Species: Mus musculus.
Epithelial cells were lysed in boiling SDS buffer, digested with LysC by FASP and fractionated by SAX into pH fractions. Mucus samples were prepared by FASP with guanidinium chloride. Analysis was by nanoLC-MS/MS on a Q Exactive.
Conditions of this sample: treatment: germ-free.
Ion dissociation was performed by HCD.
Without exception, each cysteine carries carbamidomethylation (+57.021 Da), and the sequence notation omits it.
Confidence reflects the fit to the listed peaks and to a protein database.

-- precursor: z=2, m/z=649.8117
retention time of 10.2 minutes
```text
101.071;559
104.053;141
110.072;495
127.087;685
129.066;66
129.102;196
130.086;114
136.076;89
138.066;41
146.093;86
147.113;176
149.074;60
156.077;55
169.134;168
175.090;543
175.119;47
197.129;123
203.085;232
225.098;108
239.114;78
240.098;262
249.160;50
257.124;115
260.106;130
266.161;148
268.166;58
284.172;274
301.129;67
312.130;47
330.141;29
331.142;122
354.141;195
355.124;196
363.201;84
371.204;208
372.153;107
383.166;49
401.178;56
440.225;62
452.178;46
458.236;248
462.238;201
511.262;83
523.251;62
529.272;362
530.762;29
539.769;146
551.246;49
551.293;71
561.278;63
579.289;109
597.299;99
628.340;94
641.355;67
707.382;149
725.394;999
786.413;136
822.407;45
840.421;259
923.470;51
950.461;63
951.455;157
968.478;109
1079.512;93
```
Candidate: AMQQDPVASSHK
How sure: 99%
Modified residues: none | Calculated monoisotopic mass: 1297.6085 Da | Error: +0.3 ppm | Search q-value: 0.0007 | Residues whose order the peaks leave open: A1-M2
Annotated peaks:
| m/z | ion |
|---|---|
| 101.071 | Q immonium |
| 104.053 | M immonium |
| 110.072 | H immonium |
| 129.102 | y1-H2O |
| 130.086 | y1-NH3 |
| 147.113 | y1 |
| 169.134 | internal PV-CO |
| 175.090 | a2 |
| 197.129 | internal PV |
| 203.085 | b2 |
| 225.098 | internal SH |
| 257.124 | internal QQ |
| 260.106 | internal MQ |
| 266.161 | y2-H2O |
| 268.166 | internal PVA |
| 284.172 | y2 |
| 312.130 | internal SSH |
| 331.142 | b3 |
| 363.201 | y7++ |
| 371.204 | y3 |
| 372.153 | internal QQD |
| 383.166 | internal ASSH |
| 440.225 | y4-H2O |
| 458.236 | y4 |
| 511.262 | y5-H2O |
| 529.272 | y5 |
| 539.769 | y10-H2O++ |
| 579.289 | internal PVASSH |
| 628.340 | y6 |
| 707.382 | y7-H2O |
| 725.394 | y7 |
| 822.407 | y8-H2O |
| 840.421 | y8 |
| 950.461 | y9-H2O |
| 951.455 | y9-NH3 |
| 968.478 | y9 |
| 1079.512 | y10-NH3 |